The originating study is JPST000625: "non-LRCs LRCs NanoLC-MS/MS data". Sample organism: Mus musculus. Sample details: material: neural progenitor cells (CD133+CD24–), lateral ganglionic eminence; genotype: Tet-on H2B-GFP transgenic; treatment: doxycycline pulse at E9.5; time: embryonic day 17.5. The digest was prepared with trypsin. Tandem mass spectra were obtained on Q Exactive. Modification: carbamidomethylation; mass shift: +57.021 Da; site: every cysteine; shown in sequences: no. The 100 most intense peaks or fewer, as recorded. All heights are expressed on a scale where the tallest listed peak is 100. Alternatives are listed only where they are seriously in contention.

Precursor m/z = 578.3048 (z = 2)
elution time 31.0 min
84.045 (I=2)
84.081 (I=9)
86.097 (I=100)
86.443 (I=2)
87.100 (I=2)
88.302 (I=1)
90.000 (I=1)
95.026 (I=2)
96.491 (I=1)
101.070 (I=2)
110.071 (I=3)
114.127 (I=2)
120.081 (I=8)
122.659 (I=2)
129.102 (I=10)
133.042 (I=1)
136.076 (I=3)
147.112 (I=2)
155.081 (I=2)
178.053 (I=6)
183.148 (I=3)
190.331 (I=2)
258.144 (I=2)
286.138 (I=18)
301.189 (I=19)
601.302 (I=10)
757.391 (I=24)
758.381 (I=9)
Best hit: GDIIGVEGNPGK
Match confidence: 90%
Mods: none; Explained intensity: 81%; Backbone bonds with an ion: 5 of 11; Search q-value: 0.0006; Taxon: Mus musculus; Neutral mass: 1154.595 Da; Residues the ladder does not order: G1-I3, G5-V6, E7-N9, P10-G11
Identified fragments:
86.097  immonium L/I
757.391  y8
301.189  y3
286.138  b3
129.102  y1-H2O
601.302  y6
84.081  immonium K-NH3
258.144  a3
84.045  immonium E-H2O
147.112  y1
87.100  immonium L/I isotope
155.081  internal PG